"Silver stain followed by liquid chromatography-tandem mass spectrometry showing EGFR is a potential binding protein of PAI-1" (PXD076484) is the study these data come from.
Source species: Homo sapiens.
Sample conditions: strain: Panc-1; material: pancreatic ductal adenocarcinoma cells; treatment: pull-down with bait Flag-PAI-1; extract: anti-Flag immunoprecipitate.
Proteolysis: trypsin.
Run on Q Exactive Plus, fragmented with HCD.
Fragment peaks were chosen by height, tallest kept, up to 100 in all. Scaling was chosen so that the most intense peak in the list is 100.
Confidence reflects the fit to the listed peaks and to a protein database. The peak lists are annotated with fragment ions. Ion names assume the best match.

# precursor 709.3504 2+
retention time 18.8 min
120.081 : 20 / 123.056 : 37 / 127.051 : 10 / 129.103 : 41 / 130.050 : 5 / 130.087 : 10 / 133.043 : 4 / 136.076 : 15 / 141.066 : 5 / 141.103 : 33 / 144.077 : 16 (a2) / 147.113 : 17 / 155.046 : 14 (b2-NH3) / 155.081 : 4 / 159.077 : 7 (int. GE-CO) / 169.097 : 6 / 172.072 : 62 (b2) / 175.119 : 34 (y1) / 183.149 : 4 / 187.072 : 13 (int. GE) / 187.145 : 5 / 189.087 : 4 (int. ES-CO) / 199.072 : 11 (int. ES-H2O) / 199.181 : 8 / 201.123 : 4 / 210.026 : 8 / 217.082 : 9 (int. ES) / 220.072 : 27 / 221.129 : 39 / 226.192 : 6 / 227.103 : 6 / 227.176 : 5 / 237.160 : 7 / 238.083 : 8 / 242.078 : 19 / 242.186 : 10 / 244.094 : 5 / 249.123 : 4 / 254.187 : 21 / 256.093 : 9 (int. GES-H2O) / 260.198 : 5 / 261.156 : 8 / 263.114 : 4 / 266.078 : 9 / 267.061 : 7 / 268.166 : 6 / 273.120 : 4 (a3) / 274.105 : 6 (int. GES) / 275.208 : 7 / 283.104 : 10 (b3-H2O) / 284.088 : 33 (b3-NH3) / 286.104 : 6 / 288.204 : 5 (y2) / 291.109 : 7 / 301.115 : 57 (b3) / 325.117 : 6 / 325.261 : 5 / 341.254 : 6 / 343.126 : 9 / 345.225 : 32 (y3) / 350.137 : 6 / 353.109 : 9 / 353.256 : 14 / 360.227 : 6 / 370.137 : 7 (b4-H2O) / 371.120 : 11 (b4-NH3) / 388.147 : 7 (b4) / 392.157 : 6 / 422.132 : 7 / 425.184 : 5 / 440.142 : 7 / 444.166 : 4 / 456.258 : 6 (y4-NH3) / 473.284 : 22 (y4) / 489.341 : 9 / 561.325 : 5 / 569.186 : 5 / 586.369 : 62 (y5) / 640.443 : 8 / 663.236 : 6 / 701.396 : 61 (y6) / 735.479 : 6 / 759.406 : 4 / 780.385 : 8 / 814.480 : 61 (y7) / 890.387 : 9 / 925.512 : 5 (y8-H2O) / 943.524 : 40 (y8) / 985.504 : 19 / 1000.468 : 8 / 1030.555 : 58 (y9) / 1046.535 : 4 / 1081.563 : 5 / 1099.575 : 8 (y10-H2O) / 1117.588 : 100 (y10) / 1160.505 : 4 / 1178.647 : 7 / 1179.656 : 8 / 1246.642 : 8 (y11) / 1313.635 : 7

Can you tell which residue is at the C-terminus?
That is arginine (R).

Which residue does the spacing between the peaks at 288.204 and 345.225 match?
The two peaks differ by 57.021; this matches glycine (G), residue mass 57.021.

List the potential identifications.
1. NGESSELDLQGIR (prob. 99%)

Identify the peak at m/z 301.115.
Assignment for m/z 301.115: b3, i.e. the first 3 residues (NGE), charge 1+.

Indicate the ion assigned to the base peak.
The ion at m/z 1117.588 is y10, corresponding to the last 10 residues (SSELDLQGIR), charge 1+.

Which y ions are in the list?
y1, y2, y3, y4, y5, y6, y7, y8, y9, y10 and y11.

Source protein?
Protein canopy homolog 2 (CNPY2, Q9Y2B0), residues 112 to 124.